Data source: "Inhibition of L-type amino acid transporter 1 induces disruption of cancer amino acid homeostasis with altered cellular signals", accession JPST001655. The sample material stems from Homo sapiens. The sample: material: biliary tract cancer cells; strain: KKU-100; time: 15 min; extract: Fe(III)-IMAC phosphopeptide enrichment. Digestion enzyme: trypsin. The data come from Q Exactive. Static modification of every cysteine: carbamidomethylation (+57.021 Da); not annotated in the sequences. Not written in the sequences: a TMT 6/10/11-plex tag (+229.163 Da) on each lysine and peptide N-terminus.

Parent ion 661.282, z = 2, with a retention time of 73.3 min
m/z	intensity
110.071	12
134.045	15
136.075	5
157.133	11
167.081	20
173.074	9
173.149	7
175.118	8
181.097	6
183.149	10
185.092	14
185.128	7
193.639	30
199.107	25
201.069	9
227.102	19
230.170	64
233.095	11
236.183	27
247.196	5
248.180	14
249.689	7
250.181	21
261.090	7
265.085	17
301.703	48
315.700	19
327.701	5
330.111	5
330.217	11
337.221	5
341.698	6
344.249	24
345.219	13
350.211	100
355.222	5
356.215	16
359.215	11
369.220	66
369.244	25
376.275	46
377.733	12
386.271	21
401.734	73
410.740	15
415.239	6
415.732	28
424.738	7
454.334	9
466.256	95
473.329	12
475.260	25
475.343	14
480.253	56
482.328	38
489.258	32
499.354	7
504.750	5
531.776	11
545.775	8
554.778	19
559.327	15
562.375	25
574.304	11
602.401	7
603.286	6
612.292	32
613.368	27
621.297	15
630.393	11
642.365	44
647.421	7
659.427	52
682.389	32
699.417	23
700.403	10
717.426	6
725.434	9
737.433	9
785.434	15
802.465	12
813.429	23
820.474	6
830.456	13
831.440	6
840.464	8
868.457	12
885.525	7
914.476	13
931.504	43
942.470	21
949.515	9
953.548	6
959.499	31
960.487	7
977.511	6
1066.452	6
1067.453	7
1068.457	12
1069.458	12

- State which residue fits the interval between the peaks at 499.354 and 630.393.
  Gap of 131.039 observed, consistent with residue mass 131.040 for methionine (M).

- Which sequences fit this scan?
  RLMS(ph)MEMD
Confidence: 0.99

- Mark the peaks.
  134.045 y1
265.085 y2
386.271 b1
499.354 b2
630.393 b3
482.328 b2-NH3
613.368 b3-NH3
699.417 b4-H3PO4
350.211 b4-H3PO4 2+
830.456 b5-H3PO4
415.732 b5-H3PO4 2+
959.499 b6-H3PO4
480.253 b6-H3PO4 2+
545.775 b7-H3PO4 2+
602.401 a3
612.292 p-H3PO4 2+
230.170 intact tag